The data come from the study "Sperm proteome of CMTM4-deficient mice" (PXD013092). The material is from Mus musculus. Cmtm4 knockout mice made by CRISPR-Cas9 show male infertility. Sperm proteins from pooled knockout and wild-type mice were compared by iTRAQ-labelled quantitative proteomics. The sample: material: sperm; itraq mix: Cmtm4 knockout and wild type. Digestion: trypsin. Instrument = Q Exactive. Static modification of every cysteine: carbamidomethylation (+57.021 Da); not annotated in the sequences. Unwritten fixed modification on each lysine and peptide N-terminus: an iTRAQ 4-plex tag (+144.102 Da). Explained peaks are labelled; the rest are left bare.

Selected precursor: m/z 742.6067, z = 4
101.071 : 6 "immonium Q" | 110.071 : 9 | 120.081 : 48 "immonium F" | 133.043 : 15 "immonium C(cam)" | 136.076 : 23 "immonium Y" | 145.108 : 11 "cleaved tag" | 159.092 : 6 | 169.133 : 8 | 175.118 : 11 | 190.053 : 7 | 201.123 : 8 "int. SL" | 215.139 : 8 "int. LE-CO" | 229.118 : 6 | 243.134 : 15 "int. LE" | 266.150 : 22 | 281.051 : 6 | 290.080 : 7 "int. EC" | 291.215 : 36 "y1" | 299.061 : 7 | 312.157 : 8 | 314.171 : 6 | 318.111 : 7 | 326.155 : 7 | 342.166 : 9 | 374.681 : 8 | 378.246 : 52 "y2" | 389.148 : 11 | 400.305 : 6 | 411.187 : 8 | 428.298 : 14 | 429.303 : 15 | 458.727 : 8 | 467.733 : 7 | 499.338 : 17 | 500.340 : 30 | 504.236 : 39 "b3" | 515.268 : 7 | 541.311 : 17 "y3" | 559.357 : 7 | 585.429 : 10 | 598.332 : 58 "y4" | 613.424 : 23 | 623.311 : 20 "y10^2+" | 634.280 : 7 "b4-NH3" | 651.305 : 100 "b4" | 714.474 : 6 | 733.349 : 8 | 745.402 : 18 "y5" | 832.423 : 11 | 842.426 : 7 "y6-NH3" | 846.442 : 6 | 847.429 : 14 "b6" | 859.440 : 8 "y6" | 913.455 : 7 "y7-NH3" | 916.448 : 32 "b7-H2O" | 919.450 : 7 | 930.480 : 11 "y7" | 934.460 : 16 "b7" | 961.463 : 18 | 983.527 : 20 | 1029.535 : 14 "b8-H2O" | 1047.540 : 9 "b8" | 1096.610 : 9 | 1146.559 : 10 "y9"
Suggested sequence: ACQFPVSLLEECSGVTDANFGYSK, 99%
PTMs: only the fixed ones; Calculated mass: 2966.4034 Da; Precursor mass error: -1.9 ppm; Intensity explained: 62%; Bonds covered: 14 of 23; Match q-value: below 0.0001; Measured neutral mass: 2966.398 Da; Residues the ladder does not order: A1-Q3, P5-V6, L9-G14, T16-D17